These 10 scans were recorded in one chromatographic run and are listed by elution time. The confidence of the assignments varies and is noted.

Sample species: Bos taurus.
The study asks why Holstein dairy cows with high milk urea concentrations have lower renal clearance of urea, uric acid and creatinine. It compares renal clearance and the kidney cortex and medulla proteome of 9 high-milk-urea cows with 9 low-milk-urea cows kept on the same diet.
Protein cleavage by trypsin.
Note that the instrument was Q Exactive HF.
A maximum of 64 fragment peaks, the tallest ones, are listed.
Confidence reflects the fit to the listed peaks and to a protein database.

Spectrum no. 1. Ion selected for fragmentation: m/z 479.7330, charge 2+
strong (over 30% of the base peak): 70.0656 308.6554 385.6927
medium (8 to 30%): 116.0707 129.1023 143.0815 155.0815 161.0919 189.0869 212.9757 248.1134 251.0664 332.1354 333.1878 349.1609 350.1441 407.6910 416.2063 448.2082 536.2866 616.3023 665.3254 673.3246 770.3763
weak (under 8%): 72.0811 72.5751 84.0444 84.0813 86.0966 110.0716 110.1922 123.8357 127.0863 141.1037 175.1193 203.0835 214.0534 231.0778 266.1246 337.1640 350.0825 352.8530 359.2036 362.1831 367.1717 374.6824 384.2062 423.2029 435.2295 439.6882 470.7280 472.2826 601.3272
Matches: {"STPGPADTGR": "99%"}
Chemical formula: C38H63N13O16
Bonds covered: 6 of 9
Protein's organism: Bos taurus
Stretches of unproven order: S1-T2, P5-A6, T8-G9
Peak identities:
175.1193,y1
333.1878,y3
448.2082,y4
616.3023,y6
308.6554,y6^2
673.3246,y7
337.1640,y7^2
770.3763,y8
385.6927,y8^2
189.0869,b2
161.0919,a2
470.7280,p-H2O^2
127.0863,int PG-CO
155.0815,int PG
70.0656,imm(P)

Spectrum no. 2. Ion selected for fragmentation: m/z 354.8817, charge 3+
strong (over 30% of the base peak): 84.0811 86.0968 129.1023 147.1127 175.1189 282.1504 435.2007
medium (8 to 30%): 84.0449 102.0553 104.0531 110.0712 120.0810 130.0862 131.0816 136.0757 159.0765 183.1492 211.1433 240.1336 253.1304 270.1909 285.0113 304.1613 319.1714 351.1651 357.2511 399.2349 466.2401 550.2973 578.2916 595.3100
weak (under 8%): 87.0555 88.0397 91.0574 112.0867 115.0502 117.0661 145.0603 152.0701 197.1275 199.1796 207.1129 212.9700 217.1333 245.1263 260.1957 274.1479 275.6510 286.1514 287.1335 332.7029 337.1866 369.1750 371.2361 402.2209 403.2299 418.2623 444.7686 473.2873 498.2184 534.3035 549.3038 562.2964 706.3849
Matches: unidentified

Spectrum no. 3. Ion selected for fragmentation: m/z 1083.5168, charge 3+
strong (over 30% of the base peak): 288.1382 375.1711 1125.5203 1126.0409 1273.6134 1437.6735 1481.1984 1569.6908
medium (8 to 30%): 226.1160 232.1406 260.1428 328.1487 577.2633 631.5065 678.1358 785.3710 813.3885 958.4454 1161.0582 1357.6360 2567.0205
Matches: {"C[Propionamide]LSPTEPQAPAASSGPLPDSDQLTHVDTEGR with an M+1 precursor": "90%"}
Chemical formula: C135H215N39O52S
Bonds covered: 9 of 30
Stretches of unproven order: C1-L2, P4-E6, P7-Q8, A9-L17, P18-D19, S20-T24, H25-V26, D27-E29, G30-R31
Peak identities:
232.1406,y2
577.2633,y5
813.3885,y7
1357.6360,y12
785.3710,y14^2
1161.0582,y23^2
1273.6134,y25^2
288.1382,b2
375.1711,b3
260.1428,a2
328.1487,int PTE

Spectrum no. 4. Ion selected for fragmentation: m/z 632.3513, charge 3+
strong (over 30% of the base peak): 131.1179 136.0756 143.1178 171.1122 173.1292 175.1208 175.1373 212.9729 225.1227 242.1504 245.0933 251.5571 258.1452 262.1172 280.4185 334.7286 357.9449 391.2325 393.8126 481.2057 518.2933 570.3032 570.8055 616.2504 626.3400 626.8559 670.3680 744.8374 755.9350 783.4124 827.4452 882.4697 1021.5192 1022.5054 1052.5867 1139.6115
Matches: {"AGLGSGLSLSGIVHQE[Methyl]LSR": "85%"}
Chemical formula: C81H139N25O27
Bonds covered: 9 of 18
Protein's organism: Bos taurus
Stretches of unproven order: A1-L3, G4-L7, G11-I12, H14-Q15, E16-S18
Peak identities:
175.1208,y1
518.2933,y4
783.4124,y6
882.4697,y7
1052.5867,y9
1139.6115,y10
570.3032,y10^2
626.8559,y11^2
670.3680,y12^2
827.4452,y16^2
242.1504,b3
626.3400,p-H2O^3
143.1178,int GL-CO
171.1122,int GL
258.1452,int LGS
570.8055,y10^2 isotope

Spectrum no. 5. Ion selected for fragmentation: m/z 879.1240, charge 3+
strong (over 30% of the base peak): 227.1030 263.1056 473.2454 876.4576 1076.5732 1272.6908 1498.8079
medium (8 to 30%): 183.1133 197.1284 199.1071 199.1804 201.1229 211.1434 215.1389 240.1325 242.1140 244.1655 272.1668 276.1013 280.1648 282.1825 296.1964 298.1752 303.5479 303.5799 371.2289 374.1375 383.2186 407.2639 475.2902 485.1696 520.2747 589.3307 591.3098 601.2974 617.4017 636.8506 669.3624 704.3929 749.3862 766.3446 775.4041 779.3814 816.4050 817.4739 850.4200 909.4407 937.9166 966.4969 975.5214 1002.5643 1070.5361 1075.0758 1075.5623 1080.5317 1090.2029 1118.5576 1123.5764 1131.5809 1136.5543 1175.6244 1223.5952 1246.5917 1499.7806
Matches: {"GMSISDLADKLSADDLNALIAHAHR with an M+1 precursor": "90%"}
Chemical formula: C111H184N34O38S
Bonds covered: 9 of 24
Protein's organism: Bos taurus
Stretches of unproven order: G1-S3, S5-L11, S12-L16, N17-A18, A23-R25
Peak identities:
383.2186,y3
520.2747,y4
591.3098,y5
704.3929,y6
817.4739,y7
1002.5643,y9
1123.5764,y21^2
276.1013,b3
1131.5809,b11
909.4407,b18^2
601.2974,b12-NH3^2

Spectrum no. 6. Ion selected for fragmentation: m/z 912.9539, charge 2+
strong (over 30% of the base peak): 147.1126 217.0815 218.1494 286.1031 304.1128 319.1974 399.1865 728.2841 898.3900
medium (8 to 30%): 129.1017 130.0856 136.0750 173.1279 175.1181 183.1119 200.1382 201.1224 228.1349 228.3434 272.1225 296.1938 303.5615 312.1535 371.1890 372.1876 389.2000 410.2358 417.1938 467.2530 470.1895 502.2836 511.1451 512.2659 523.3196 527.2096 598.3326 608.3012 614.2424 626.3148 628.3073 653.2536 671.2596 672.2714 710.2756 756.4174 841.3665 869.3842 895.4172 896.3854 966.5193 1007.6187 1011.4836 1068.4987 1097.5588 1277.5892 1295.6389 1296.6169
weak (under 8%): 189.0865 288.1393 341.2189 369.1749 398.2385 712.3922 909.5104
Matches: {"SESILGGLGLGLGGSGC[Trioxidation]TAK": "90%"}
Chemical formula: C74H129N21O30S
Bonds covered: 16 of 19
Protein's organism: Bos taurus
Stretches of unproven order: S1-E2, G6-L8
Peak identities:
147.1126,y1
218.1494,y2
319.1974,y3
470.1895,y4
527.2096,y5
614.2424,y6
671.2596,y7
728.2841,y8
841.3665,y9
898.3900,y10
1011.4836,y11
1068.4987,y12
1295.6389,y15
217.0815,b2
304.1128,b3
417.1938,b4
129.1017,y1-H2O
130.0856,y1-NH3
200.1382,y2-H2O
201.1224,y2-NH3
653.2536,y7-H2O
710.2756,y8-H2O
286.1031,b3-H2O
399.1865,b4-H2O
512.2659,b5-H2O
626.3148,b7-H2O
909.5104,b10-H2O
966.5193,b11-H2O
189.0865,a2
389.2000,a4
228.1349,int LGG
341.2189,int ILGG

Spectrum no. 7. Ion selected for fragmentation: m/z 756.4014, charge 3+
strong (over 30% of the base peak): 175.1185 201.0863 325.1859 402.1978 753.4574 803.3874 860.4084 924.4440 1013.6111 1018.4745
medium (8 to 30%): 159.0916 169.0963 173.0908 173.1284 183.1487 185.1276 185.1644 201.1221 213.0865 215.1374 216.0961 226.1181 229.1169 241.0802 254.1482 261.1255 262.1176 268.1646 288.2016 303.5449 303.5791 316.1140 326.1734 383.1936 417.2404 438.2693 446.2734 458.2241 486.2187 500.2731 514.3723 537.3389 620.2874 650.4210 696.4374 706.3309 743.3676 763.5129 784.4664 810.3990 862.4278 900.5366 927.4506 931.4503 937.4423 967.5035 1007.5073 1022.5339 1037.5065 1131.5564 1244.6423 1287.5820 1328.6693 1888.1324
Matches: {"AEEGVPQVLVLISAGPSSDEIR with an M+1 precursor": "99%"}
Chemical formula: C98H164N26O35
Bonds covered: 13 of 21
Protein's organism: Bos taurus
Stretches of unproven order: A1-E2, E3-V5, P6-V8, L9-V10, S17-D19
Peak identities:
175.1185,y1
288.2016,y2
417.2404,y3
706.3309,y6
803.3874,y7
402.1978,y7^2
860.4084,y8
931.4503,y9
1018.4745,y10
1131.5564,y11
1244.6423,y12
201.0863,b2
486.2187,b5
810.3990,b8
173.0908,a2
458.2241,a5
216.0961,int SAG
226.1181,int AGP
254.1482,int GVP
316.1140,int EEG
325.1859,int VPQ
383.1936,int EGVP
438.2693,int PQVL
537.3389,int PQVLV
650.4210,int PQVLVL

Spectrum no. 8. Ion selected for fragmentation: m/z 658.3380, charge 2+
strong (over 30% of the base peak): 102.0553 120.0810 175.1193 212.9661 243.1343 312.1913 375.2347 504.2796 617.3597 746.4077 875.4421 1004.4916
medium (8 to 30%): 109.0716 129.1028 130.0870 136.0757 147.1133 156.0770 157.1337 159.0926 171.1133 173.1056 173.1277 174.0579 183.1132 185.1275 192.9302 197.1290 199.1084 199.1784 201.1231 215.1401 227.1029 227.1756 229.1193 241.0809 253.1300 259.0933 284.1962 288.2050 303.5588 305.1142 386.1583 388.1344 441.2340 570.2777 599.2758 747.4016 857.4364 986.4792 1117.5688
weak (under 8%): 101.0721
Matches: {"[Formyl]-GILEEELESIR": "90%"}
Chemical formula: C56H94N14O22
Bonds covered: 9 of 10
Protein's organism: Bos taurus
Stretches of unproven order: G1-I2
Peak identities:
175.1193,y1
288.2050,y2
375.2347,y3
504.2796,y4
617.3597,y5
746.4077,y6
875.4421,y7
1004.4916,y8
1117.5688,y9
199.1084,b2
312.1913,b3
441.2340,b4
570.2777,b5
857.4364,y7-H2O
986.4792,y8-H2O
171.1133,a2
284.1962,a3
173.1277,int SI-CO
183.1132,int SI-H2O
201.1231,int SI
215.1401,int LE-CO
227.1756,int IL
241.0809,int EE-H2O
243.1343,int LE
259.0933,int EE
388.1344,int EEE
102.0553,imm(E)

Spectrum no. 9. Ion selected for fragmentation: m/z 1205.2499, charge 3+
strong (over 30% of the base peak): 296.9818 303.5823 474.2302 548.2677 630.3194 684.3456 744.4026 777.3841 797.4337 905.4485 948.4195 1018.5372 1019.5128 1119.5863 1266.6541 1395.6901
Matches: {"LELAEQLTQDPELFDQM[Oxidation]AQEFTLQFGVDRPS with an M+2 precursor": "85%"}
Chemical formula: C159H243N39O55S
Bonds covered: 10 of 30
Protein's organism: Bos taurus
Stretches of unproven order: L1-Q6, T8-Q19, G26-V27, D28-S31
Peak identities:
474.2302,y4
630.3194,y6
777.3841,y7
905.4485,y8
1018.5372,y9
1119.5863,y10
1266.6541,y11
1395.6901,y12
684.3456,b6
797.4337,b7

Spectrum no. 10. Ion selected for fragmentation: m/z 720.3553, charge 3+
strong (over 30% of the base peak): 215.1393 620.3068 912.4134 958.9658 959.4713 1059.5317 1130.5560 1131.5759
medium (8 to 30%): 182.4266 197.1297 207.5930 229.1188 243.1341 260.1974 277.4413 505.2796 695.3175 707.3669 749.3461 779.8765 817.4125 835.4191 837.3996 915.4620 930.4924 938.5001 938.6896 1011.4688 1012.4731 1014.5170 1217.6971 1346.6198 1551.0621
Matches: {"ELSGVDLVIEAVYEDMNLK + a sodium ion in place of a proton (+21.982 Da) (site open)": "90%"}
Protein's organism: Bos taurus
Peak identities:
260.1974,y2
505.2796,y4
620.3068,y5
749.3461,y6
912.4134,y7
1011.4688,y8
1346.6198,y11
837.3996,y14^2
915.4620,y16^2
958.9658,y17^2
243.1341,b2
1059.5317,b10-H2O
1130.5560,b11-H2O
215.1393,a2
229.1188,int DL
959.4713,y17^2 isotope
1012.4731,y8 isotope